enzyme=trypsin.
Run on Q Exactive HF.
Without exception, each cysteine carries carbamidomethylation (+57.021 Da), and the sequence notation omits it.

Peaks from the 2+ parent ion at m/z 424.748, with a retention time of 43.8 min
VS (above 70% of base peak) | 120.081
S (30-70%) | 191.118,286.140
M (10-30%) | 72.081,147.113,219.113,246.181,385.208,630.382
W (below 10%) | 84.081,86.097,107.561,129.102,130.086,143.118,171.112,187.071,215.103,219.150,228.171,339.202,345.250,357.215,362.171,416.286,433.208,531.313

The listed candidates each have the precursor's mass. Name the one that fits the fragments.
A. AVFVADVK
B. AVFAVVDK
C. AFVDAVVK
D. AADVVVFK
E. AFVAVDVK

The peptide is AFVDAVVK (C). Totals of matched b and y ions: 4 for A, 3 for B, 8 for C, 1 for D and 5 for E.

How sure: very high
Peak labels:
72.081 V immonium
84.081 K-NH3 immonium
120.081 F immonium
129.102 y1-H2O+
130.086 y1-NH3+
143.118 internal-AV-CO
147.113 y1+
171.112 internal-AV
187.071 internal-DA
191.118 a2+
215.103 internal-VD
219.113 b2+
228.171 y2-H2O+
246.181 y2+
286.140 internal-VDA
345.250 y3+
362.171 internal-FVD
385.208 internal-VDAV
416.286 y4+
433.208 b4+
531.313 y5+
630.382 y6+